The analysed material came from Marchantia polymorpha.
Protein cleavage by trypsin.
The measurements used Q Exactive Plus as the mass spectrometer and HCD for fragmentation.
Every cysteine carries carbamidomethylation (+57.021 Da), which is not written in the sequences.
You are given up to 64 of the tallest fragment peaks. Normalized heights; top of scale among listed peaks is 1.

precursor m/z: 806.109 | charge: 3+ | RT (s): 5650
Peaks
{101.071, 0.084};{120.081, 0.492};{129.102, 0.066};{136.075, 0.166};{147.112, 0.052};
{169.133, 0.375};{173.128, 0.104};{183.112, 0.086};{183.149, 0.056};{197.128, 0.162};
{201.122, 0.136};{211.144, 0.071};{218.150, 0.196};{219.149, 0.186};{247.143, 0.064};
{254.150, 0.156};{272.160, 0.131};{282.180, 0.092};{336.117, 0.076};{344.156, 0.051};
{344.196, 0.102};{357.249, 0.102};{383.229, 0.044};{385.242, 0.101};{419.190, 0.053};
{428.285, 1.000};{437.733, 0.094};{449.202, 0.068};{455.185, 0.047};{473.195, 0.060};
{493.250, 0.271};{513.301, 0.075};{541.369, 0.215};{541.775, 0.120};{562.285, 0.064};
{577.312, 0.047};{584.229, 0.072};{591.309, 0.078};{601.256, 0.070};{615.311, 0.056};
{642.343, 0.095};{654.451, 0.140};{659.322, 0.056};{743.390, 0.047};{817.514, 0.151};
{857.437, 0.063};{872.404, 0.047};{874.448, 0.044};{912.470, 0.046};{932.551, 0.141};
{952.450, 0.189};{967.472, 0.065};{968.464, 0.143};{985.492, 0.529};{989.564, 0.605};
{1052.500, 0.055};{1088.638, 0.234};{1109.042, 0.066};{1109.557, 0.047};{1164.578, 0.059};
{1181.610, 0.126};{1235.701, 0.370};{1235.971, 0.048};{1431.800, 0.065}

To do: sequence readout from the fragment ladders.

With a charge of 3+, the precursor at m/z 806.109 amounts to 2415.305 Da as a neutral molecule.

y fragments, read from the C-terminus, starting with one water and one proton (19.018):
y1 147.112: +128.094 = K
y2 218.150: +71.038 = A
y4 428.285: +210.135 = a gap consistent with L/I + P
y5 541.369: +113.084 = L/I
y6 654.451: +113.082 = L/I
y7 817.514: +163.063 = Y
y8 932.551: +115.037 = D
y9 989.564: +57.013 = G
y10 1088.638: +99.074 = V
y11 1235.701: +147.063 = F
Remaining mass between the last y ion and MH+: 1180.61 = a gap that this step does not resolve

The b series is read from the N-terminus and starts from a proton (1.007):
b2 201.122: +200.115 = a gap consistent with L/I + S, or T + V
b3 272.160: +71.038 = A
b4 385.242: +113.082 = L/I
b5 513.301: +128.059 = Q
b6 642.343: +129.042 = E
b7 743.390: +101.047 = T
b8 857.437: +114.047 = N
b9 985.492: +128.055 = Q
b11 1181.610: +196.118 = a gap consistent with P + V

These steps get as far as <200.115>ALQETNQ<196.118>FVGDYLL<210.135>AK, leaving the gaps open. L = Leu or Ile.

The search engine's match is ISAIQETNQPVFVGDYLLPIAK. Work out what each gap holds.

200.115 = IS (calculated 200.116)
196.118 = PV (calculated 196.121)
210.135 = PI (calculated 210.137)
Whole peptide: calculated 2415.305 Da, measured 2415.305.

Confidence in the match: very strong, 99%
Annotated peaks: immonium Q = 101.071, immonium F = 120.081, y1-H2O = 129.102, immonium Y = 136.075, y1 = 147.112, internal PV-CO = 169.133, a2 = 173.128, b2-H2O = 183.112, internal LP-CO = 183.149, internal PV = 197.128, b2 = 201.122, internal LP = 211.144, y2 = 218.150, internal VF-CO = 219.149, internal VF = 247.143, b3-H2O = 254.150, b3 = 272.160, internal PIA = 282.180, internal GDY = 336.117, internal TNQ = 344.156, internal PVF = 344.196, a4 = 357.249, b4 = 385.242, internal FVGD = 419.190, y4 = 428.285, internal GDYL = 449.202, internal QETN = 473.195, b5 = 513.301, y5 = 541.369, internal PVFVGD = 615.311, b6 = 642.343, y6 = 654.451, b7 = 743.390, y7 = 817.514, b8 = 857.437, y8 = 932.551, b9-H2O = 967.472, b9-NH3 = 968.464, b9 = 985.492, y9 = 989.564, y10 = 1088.638, b11-NH3 = 1164.578, b11 = 1181.610, y11 = 1235.701